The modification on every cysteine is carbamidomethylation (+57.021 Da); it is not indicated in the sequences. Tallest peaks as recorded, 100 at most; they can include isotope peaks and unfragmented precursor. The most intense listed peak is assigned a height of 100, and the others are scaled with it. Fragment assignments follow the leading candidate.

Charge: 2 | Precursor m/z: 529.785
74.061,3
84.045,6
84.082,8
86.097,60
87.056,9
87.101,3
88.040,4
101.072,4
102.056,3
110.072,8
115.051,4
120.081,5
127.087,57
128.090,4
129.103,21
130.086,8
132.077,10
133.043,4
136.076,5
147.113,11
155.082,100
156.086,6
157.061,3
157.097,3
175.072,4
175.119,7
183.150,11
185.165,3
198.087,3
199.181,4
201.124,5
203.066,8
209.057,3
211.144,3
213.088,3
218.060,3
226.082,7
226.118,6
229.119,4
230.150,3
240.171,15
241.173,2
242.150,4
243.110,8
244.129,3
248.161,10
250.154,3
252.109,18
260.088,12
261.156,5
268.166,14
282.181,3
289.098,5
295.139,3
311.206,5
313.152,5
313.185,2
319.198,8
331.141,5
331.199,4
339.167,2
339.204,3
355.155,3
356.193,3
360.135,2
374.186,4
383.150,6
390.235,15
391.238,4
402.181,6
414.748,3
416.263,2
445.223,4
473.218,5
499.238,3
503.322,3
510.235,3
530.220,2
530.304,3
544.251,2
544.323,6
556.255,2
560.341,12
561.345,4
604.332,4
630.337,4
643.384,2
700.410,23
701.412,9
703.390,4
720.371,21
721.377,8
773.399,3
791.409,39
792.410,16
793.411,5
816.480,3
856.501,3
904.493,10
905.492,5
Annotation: 74.061 imm. T; 84.082 imm. K-NH3; 86.097 imm. L/I; 87.101 imm. L/I iso1; 127.087 a(2); 128.090 a(2) iso1; 129.103 y(1)-H2O; 130.086 y(1)-NH3; 133.043 imm. C(cam); 147.113 y(1); 155.082 b(2); 156.086 b(2) iso1; 183.150 internal-PI-CO; 211.144 internal-PI; 218.060 internal-CG; 226.118 internal-AAT-H2O; 230.150 y(2)-H2O; 240.171 a(3); 241.173 a(3) iso1; 242.150 internal-GIA; 244.129 internal-AAT; 248.161 y(2); 250.154 b(3)-H2O; 268.166 b(3); 282.181 internal-PIA; 289.098 internal-ACG; 311.206 a(4); 313.185 internal-GIAA; 319.198 y(3); 339.204 b(4); 390.235 y(4); 391.238 y(4) iso1; 402.181 internal-IACG; 499.238 b(5); 503.322 y(5); 556.255 b(6); 560.341 y(6); 561.345 y(6) iso1; 720.371 y(7); 721.377 y(7) iso1; 773.399 y(8)-H2O; 791.409 y(8); 792.410 y(8) iso1; 793.411 y(8) iso2; 904.493 y(9); 905.492 y(9) iso1
Proposed sequence: GPIACGIAATK
Chance of being right: 90%
Monoisotopic mass: 1057.5590 Da | Bond coverage: 9 of 10 | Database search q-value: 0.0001 | Stretches of unproven order: G1-P2
Likely co-fragmented peptide: SDGVGVQLQR, charge 2, m/z 529.78; its peaks: 175.119 y(1); 203.066 b(2); 260.088 b(3); 416.263 y(3); 544.323 y(4); 700.410 y(6); 856.501 y(8)

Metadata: The proteins underwent trypsin digestion. How were the ions fragmented? By HCD.